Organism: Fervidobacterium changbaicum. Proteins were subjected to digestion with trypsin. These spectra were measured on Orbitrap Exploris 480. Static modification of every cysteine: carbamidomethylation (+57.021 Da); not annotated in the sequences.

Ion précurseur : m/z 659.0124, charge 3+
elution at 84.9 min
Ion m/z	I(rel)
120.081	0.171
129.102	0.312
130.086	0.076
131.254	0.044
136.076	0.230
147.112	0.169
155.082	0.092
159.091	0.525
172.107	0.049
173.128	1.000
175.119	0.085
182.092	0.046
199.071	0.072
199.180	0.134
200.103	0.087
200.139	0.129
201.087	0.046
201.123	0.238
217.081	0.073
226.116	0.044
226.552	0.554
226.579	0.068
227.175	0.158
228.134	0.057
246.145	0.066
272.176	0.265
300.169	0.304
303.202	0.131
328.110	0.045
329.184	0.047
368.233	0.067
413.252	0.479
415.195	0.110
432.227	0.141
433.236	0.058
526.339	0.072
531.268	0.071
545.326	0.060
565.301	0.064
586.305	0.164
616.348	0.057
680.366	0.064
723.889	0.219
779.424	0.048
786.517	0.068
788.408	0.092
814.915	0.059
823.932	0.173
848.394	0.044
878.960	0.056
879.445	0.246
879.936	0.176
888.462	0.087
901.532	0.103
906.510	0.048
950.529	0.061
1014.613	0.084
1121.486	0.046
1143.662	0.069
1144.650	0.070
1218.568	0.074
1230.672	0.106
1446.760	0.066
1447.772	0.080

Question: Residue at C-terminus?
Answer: The residue is lysine (K).

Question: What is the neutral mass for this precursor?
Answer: 1974.015 Da, found by subtracting 1.00728 from the m/z and multiplying the difference by 3.

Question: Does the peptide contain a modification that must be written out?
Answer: No, none.

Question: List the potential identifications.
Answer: SIQAESESEIDKLIEGVK - 99%

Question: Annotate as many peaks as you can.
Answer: 147.112 is y1, 303.202 is y3, 545.326 is y5, 786.517 is y7, 901.532 is y8, 1014.613 is y9, 1143.662 is y10, 1230.672 is y11, 680.366 is y12²⁺, 1446.760 is y13, 723.889 is y13²⁺, 788.408 is y14²⁺, 823.932 is y15²⁺, 201.123 is b2, 329.184 is b3, 129.102 is y1-H2O, 130.086 is y1-NH3, 814.915 is y15-H2O²⁺, 878.960 is y16-H2O²⁺, 879.445 is y16-NH3²⁺, 173.128 is a2, 1447.772 is y13 M+1

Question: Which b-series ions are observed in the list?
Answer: b2 and b3.